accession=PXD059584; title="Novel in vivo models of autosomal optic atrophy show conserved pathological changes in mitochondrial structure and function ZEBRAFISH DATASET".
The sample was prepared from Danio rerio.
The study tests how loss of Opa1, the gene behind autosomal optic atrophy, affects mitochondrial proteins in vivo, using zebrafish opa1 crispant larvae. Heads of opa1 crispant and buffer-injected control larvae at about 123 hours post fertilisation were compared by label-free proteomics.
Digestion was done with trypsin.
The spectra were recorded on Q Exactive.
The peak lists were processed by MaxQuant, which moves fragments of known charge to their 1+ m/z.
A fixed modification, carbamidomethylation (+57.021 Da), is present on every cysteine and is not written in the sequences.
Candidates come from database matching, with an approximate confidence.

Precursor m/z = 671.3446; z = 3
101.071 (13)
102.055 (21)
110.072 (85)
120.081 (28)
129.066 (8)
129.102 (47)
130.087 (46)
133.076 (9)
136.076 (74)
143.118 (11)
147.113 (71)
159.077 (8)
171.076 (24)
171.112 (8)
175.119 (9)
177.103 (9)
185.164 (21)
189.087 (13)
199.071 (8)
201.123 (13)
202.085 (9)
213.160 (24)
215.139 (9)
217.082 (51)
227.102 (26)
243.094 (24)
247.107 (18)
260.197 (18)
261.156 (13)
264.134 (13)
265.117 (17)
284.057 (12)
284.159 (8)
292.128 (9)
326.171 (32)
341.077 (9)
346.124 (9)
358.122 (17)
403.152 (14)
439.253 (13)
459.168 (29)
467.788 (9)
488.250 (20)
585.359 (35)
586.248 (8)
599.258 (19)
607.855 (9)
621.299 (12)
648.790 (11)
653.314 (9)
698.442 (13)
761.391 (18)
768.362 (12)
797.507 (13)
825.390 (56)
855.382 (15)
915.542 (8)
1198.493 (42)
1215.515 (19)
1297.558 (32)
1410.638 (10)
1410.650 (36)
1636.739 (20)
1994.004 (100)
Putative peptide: QYEHQQTYHVIPEVIK, fairly confident
PTMs: none; Mass error: -2.2 ppm; Cleavages seen: 7 of 15; From protein: Eukaryotic translation initiation factor 3 subunit L (eif3l, Q7T2A5); Residues: 37-52; Species: Danio rerio; Neutral mass: 2011.012 Da
Labelled peaks: 110.072 imm(H); 136.076 imm(Y); 147.113 y1; 129.102 y1-H2O; 130.087 y1-NH3; 1198.493 b9-NH3; 585.359 y5; 1297.558 b10-NH3; 326.171 internal PEV; 102.055 imm(E); 1636.739 b13-NH3; 1215.515 b9; 599.258 b9-H2O++; 260.197 y2; 698.442 y6; 797.507 y7; 264.134 a2; 101.071 a1; 439.253 internal VIPE; 648.790 b10-H2O++; 1410.638 b11-NH3; 467.788 y8++; 292.128 b2